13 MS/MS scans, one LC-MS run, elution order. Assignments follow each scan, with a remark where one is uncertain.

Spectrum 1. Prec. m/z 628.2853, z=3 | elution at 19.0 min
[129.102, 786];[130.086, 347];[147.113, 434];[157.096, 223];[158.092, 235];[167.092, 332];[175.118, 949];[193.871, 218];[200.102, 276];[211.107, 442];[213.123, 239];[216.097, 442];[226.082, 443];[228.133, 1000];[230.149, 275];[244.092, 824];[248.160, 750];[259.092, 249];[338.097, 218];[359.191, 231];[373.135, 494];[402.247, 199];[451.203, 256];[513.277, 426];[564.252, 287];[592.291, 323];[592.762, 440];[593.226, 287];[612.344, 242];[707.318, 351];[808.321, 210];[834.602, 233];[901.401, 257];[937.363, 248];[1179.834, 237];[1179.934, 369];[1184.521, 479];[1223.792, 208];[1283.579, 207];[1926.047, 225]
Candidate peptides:
#1 VQNEEVGPEH(+57.02)DSQETK (prob. 0.75)
Annotation: 129.102 is y1-H2O; 130.086 is y1-NH3; 147.113 is y1; 157.096 is VG internal; 211.107 is b2-NH3; 216.097 is SQ internal; 226.082 is NE-H2O internal; 228.133 is b2; 230.149 is y2-H2O; 244.092 is NE internal; 248.160 is y2; 259.092 is EE internal; 359.191 is y3-H2O; 373.135 is NEE internal; 451.203 is y7²⁺; 564.252 is y9²⁺; 592.291 is y5; 592.762 is y10²⁺; 707.318 is y6; 901.401 is y7; 1184.521 is y10; 1283.579 is y11

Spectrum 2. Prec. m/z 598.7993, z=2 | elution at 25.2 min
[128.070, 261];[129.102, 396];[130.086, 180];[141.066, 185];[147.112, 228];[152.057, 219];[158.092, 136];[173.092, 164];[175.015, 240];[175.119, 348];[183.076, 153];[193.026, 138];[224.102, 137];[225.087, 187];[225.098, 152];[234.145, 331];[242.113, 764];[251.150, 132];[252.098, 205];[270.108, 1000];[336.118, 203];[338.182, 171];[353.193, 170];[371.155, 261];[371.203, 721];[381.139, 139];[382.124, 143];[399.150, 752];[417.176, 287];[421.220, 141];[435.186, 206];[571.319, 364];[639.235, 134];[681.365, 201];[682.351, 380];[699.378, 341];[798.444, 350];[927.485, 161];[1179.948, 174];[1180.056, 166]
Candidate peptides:
#1 (+26.02)-ENEVQSLHSK (prob. 0.80)
Annotation: 128.070 is a1; 129.102 is y1-H2O; 130.086 is y1-NH3; 147.112 is y1; 225.098 is HS internal; 234.145 is y2; 242.113 is a2; 251.150 is LH internal; 252.098 is b2-H2O; 270.108 is b2; 338.182 is SLH internal; 353.193 is y3-H2O; 371.155 is a3; 371.203 is y3; 381.139 is b3-H2O; 382.124 is b3-NH3; 399.150 is b3; 571.319 is y5; 681.365 is y6-H2O; 682.351 is y6-NH3; 699.378 is y6; 798.444 is y7; 927.485 is y8

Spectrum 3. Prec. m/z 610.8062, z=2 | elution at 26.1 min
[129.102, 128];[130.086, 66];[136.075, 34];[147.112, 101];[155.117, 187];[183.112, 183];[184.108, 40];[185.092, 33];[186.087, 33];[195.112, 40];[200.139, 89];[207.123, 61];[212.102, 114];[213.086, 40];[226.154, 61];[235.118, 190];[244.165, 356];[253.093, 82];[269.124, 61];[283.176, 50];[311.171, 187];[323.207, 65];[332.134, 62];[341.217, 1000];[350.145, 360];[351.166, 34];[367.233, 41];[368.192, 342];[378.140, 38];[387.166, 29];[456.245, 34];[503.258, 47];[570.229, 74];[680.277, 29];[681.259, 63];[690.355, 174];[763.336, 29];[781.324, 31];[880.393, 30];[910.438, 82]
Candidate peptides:
#1 (+26.02)-VGQGYPHDPPK (prob. 0.90)
Mods: an acetaldehyde adduct on the N-terminus
Calculated mass: 1219.5986 Da
Mass error: -0.6 ppm
Annotation: 129.102 is y1-H2O; 130.086 is y1-NH3; 136.075 is Y immonium; 147.112 is y1; 155.117 is a2; 183.112 is b2; 185.092 is DP-CO internal; 186.087 is GQ internal; 195.112 is PP internal; 207.123 is PH-CO internal; 213.086 is DP internal; 226.154 is y2-H2O; 235.118 is PH internal; 244.165 is y2; 253.093 is HD internal; 283.176 is a3; 311.171 is b3; 323.207 is y3-H2O; 341.217 is y3; 350.145 is PHD internal; 351.166 is b4-NH3; 368.192 is b4; 456.245 is y4; 690.355 is y6; 880.393 is b8; 910.438 is y8

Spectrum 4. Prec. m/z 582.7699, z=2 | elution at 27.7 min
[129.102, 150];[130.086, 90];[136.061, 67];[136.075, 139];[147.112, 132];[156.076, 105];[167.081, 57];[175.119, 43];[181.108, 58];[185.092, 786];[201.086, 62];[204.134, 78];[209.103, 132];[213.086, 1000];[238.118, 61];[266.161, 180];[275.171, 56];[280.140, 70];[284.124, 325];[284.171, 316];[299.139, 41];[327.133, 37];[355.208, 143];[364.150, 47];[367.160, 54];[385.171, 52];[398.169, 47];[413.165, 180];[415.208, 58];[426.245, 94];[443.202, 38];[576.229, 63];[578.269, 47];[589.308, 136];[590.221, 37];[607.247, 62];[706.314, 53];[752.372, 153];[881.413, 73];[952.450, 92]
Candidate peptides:
#1 (+26.02)-ADAEYYAAHK (prob. 0.90)
Mods: an acetaldehyde adduct on the N-terminus
Calculated mass: 1163.5247 Da
Mass error: +0.4 ppm
Annotation: 129.102 is y1-H2O; 130.086 is y1-NH3; 136.075 is Y immonium; 147.112 is y1; 181.108 is AH-CO internal; 185.092 is a2; 201.086 is AE internal; 209.103 is AH internal; 213.086 is b2; 266.161 is y2-H2O; 280.140 is AAH internal; 284.124 is b3; 284.171 is y2; 299.139 is YY-CO internal; 327.133 is YY internal; 355.208 is y3; 364.150 is AEY internal; 385.171 is a4; 398.169 is YYA internal; 413.165 is b4; 426.245 is y4; 443.202 is YAAH internal; 576.229 is b5; 589.308 is y5; 752.372 is y6; 881.413 is y7; 952.450 is y8

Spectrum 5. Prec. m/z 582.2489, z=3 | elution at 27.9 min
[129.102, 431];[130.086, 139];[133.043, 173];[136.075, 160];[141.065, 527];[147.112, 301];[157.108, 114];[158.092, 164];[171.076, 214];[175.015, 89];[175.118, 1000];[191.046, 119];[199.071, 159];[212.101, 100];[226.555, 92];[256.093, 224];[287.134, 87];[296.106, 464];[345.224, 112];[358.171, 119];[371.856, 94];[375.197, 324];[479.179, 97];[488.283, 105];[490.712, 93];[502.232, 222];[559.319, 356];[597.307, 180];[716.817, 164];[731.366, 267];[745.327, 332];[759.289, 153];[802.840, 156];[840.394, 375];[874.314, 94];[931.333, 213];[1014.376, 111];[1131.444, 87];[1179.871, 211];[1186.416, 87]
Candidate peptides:
#1 (+26.02)-GGDGGERDEDGDALAER (prob. 0.85)
Mods: an acetaldehyde adduct on the N-terminus
Calculated mass: 1743.7296 Da
Mass error: -2.7 ppm
Annotation: 141.065 is b2; 157.108 is y1-H2O; 158.092 is y1-NH3; 175.118 is y1; 256.093 is b3; 287.134 is y2-NH3; 358.171 is y3-NH3; 375.197 is y3; 488.283 is y4; 559.319 is y5; 716.817 is y13²⁺; 731.366 is y7; 745.327 is y14²⁺; 802.840 is y15²⁺; 1014.376 is b10; 1186.416 is b12

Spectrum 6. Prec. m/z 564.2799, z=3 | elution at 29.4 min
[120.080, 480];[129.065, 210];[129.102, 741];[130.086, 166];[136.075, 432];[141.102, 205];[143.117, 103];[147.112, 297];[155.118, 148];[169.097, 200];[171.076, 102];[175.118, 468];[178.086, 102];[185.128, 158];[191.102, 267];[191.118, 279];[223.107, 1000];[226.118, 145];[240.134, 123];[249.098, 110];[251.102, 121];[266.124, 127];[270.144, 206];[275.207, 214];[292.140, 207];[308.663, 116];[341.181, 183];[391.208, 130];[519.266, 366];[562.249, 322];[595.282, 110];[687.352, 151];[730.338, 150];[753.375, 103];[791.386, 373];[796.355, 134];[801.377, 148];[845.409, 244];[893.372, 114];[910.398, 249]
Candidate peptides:
#1 (+26.02)-DKYEPAAVSEQGDKK (prob. 0.75)
Annotation: 129.102 is y1-H2O; 130.086 is y1-NH3; 136.075 is Y immonium; 147.112 is y1; 240.134 is PAA internal; 270.144 is b2; 275.207 is y2; 562.249 is b4; 730.338 is b6; 791.386 is y7; 801.377 is b7

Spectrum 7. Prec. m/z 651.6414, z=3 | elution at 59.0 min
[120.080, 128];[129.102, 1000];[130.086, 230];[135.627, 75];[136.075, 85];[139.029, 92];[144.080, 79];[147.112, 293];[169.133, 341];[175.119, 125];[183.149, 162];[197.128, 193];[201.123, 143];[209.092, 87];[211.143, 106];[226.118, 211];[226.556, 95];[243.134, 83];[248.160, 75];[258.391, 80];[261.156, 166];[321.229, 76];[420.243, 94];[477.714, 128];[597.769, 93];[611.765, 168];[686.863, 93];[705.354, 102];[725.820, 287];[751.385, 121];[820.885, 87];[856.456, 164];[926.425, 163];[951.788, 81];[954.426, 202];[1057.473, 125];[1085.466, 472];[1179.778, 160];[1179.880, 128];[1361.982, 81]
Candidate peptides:
#1 (+26.02)-VANDRDQEMHIDLENK (prob. 0.35)
Annotation: 129.102 is y1-H2O; 130.086 is y1-NH3; 147.112 is y1; 169.133 is a2; 197.128 is b2; 261.156 is y2; 477.714 is b8²⁺; 611.765 is b10²⁺; 725.820 is b12²⁺; 926.425 is a8; 954.426 is b8; 1057.473 is a9; 1085.466 is b9

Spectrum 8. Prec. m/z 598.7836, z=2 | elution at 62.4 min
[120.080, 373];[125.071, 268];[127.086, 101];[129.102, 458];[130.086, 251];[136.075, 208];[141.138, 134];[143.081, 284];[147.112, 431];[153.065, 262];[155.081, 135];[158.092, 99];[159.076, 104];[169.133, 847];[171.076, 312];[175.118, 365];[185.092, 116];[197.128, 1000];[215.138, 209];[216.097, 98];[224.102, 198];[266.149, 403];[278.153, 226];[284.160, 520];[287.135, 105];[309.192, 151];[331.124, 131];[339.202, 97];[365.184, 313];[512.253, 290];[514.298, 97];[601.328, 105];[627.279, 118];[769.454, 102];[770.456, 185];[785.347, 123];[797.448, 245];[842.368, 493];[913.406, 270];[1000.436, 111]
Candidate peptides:
#1 (+26.02)-LGSAGGTDFSMK (prob. 0.90)
Mods: an acetaldehyde adduct on the N-terminus
Calculated mass: 1195.5543 Da
Mass error: -1.4 ppm
Annotation: 120.080 is F immonium; 129.102 is y1-H2O; 130.086 is y1-NH3; 147.112 is y1; 159.076 is SA internal; 169.133 is a2; 197.128 is b2; 216.097 is GSA internal; 266.149 is b3-H2O; 278.153 is y2; 284.160 is b3; 287.135 is AGGT internal; 331.124 is GGTD internal; 365.184 is y3; 512.253 is y4; 627.279 is y5; 785.347 is y7; 842.368 is y8; 913.406 is y9; 1000.436 is y10

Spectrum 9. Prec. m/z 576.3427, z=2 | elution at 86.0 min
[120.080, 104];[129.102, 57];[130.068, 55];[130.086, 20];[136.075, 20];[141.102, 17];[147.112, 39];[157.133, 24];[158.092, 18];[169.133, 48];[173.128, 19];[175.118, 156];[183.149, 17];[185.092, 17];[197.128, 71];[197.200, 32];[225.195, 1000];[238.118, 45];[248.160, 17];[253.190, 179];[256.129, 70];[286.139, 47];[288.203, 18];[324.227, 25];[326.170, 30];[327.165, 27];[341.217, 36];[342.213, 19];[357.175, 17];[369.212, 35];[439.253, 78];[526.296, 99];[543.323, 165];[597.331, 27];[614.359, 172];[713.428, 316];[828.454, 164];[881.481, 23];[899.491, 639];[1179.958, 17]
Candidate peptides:
#1 (+26.02)-LIADVAPSAIR (prob. 0.75)
Annotation: 158.092 is y1-NH3; 175.118 is y1; 185.092 is PS internal; 225.195 is a2; 238.118 is APS-H2O internal; 253.190 is b2; 256.129 is APS internal; 286.139 is ADV internal; 288.203 is y2; 324.227 is b3; 327.165 is APSA internal; 342.213 is y3-NH3; 357.175 is ADVA internal; 369.212 is PSAI internal; 439.253 is b4; 526.296 is y5-NH3; 543.323 is y5; 597.331 is y6-NH3; 614.359 is y6; 713.428 is y7; 828.454 is y8; 881.481 is y9-H2O; 899.491 is y9

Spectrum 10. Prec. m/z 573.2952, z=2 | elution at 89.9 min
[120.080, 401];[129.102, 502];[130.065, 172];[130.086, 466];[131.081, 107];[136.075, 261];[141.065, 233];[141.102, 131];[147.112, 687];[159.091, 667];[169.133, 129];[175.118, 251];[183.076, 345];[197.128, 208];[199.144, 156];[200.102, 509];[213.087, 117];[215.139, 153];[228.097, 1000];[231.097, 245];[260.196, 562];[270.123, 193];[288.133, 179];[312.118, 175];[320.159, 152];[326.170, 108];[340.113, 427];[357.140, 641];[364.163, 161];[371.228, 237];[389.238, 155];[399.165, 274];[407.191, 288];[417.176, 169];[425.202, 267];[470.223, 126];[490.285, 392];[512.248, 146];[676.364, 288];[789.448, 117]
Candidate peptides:
#1 (+26.02)-SNELWTEIK (prob. 0.90)
Mods: an acetaldehyde adduct on the N-terminus
Calculated mass: 1144.5764 Da
Mass error: -0.5 ppm
Annotation: 129.102 is y1-H2O; 130.086 is y1-NH3; 147.112 is y1; 159.091 is W immonium; 200.102 is a2; 213.087 is TE-H2O internal; 228.097 is b2; 231.097 is TE internal; 260.196 is y2; 270.123 is WT-H2O internal; 288.133 is WT internal; 340.113 is b3-NH3; 357.140 is b3; 371.228 is y3-H2O; 389.238 is y3; 399.165 is WTE-H2O internal; 417.176 is WTE internal; 470.223 is b4; 490.285 is y4; 676.364 is y5; 789.448 is y6

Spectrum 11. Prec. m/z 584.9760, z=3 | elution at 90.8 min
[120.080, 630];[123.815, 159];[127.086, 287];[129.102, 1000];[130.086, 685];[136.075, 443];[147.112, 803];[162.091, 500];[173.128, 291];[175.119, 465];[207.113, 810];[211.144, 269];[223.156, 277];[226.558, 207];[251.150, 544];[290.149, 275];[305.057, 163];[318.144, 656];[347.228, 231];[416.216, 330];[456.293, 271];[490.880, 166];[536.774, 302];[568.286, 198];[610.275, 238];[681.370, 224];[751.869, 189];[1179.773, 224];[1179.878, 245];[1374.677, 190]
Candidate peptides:
#1 (+26.02)-YQLHLHESC(+57.02)VLSLK (prob. 0.40)
Annotation: 129.102 is y1-H2O; 130.086 is y1-NH3; 136.075 is Y immonium; 147.112 is y1; 162.091 is a1; 290.149 is a2; 318.144 is b2; 347.228 is y3; 536.774 is y9²⁺; 568.286 is b4; 681.370 is b5

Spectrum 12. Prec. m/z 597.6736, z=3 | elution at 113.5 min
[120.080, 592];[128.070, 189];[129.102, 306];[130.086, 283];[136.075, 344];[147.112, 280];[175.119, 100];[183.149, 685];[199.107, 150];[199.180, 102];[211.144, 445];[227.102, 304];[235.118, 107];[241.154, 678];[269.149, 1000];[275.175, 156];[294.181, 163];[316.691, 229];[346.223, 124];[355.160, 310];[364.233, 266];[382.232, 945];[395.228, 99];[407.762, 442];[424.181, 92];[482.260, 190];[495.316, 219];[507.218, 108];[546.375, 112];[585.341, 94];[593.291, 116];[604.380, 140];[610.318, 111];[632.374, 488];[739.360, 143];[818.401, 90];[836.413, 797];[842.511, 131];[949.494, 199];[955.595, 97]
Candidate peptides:
#1 (+26.02)-LELLHPIIPEQSTFK (prob. 0.90)
Mods: an acetaldehyde adduct on the N-terminus
Calculated mass: 1789.9978 Da
Mass error: +0.6 ppm
Annotation: 120.080 is F immonium; 129.102 is y1-H2O; 130.086 is y1-NH3; 147.112 is y1; 183.149 is PI-CO internal; 199.107 is PE-CO internal; 211.144 is PI internal; 227.102 is PE internal; 235.118 is HP internal; 241.154 is a2; 269.149 is b2; 294.181 is y2; 316.691 is b5²⁺; 355.160 is PEQ internal; 364.233 is LLH internal; 382.232 is b3; 395.228 is y3; 482.260 is y4; 495.316 is b4; 593.291 is y5-NH3; 604.380 is a5; 610.318 is y5; 632.374 is b5; 739.360 is y6; 818.401 is y7-H2O; 836.413 is y7; 842.511 is b7; 949.494 is y8; 955.595 is b8

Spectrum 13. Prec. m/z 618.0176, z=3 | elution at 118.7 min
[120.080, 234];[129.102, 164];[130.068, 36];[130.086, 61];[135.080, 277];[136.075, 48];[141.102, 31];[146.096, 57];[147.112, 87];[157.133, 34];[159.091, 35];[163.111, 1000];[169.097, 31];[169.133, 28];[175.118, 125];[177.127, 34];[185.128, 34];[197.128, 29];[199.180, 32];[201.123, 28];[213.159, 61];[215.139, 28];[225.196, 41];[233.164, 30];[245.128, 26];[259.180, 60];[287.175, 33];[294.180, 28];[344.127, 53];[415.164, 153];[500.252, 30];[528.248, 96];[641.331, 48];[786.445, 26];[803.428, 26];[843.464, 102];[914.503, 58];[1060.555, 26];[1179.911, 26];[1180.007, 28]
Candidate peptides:
#1 (+26.02)-MADAIILAIAGGQELLAR (prob. 0.40)
Annotation: 130.068 is a1; 175.118 is y1; 344.127 is b3; 415.164 is b4; 500.252 is a5; 528.248 is b5; 641.331 is b6; 786.445 is y7; 843.464 is y8; 914.503 is y9

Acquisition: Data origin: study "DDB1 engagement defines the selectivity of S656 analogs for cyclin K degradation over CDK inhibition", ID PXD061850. The sample under study is from Homo sapiens. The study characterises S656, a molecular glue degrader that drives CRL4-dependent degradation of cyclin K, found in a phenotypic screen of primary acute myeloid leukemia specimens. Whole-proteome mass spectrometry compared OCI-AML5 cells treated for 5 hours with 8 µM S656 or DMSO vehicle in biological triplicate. Sample details: strain: OCI-AML5; material: cells. The digesting enzyme was trypsin. Spectra were recorded on Q Exactive HF using HCD fragmentation.